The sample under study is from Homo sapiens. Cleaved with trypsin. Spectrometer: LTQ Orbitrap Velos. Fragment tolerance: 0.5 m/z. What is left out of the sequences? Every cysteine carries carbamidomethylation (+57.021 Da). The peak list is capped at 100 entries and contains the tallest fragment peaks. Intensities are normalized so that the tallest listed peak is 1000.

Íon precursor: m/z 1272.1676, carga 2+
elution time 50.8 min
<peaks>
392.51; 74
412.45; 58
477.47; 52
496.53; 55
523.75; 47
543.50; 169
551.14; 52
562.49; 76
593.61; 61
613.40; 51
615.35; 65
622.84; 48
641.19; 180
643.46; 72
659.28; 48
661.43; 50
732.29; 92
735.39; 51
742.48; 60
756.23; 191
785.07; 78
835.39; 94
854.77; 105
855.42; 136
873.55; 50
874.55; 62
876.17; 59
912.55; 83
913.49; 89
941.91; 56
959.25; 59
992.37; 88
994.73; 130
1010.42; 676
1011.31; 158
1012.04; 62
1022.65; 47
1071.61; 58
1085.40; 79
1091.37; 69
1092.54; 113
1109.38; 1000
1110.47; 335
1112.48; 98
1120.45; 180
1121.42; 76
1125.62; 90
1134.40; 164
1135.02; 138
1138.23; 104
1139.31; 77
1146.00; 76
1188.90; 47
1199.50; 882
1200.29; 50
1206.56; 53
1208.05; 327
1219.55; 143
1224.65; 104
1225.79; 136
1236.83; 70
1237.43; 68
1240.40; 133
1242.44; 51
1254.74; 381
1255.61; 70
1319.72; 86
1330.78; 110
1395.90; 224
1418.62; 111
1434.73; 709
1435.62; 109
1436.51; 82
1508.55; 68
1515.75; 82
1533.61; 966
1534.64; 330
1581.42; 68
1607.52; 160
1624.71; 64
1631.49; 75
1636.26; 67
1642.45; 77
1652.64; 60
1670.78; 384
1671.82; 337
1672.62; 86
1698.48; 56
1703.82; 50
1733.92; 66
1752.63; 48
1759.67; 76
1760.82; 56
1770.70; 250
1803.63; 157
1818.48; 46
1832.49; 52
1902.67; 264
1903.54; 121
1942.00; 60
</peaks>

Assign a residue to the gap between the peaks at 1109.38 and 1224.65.
Difference 115.27, in line with aspartate (D) (residue mass 115.03).

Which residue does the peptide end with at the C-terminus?
K, lysine.

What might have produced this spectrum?
AYSPELIVHPVLDSPNAVHEVEK
Est. probability: 99%

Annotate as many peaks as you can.
y5 at 641.19 | b7-H2O at 756.23 | b8-H2O at 855.42 | y17 2+ at 941.91 | b9-H2O at 992.37 | b9 at 1010.42 | b9 13C at 1011.31 | y10-H2O at 1091.37 | y10-NH3 at 1092.54 | y10 at 1109.38 | y10 13C at 1110.47 | b21 2+ at 1134.40 | b22 2+ at 1199.50 | y11 at 1224.65 | b12 at 1319.72 | y13-H2O at 1418.62 | b13 at 1434.73 | b13 13C at 1435.62 | y14-H2O at 1515.75 | y14 at 1533.61 | y14 13C at 1534.64 | y15-H2O at 1652.64 | y15 at 1670.78 | y15 13C at 1671.82 | b17 at 1803.63 | b18 at 1902.67 | b18 13C at 1903.54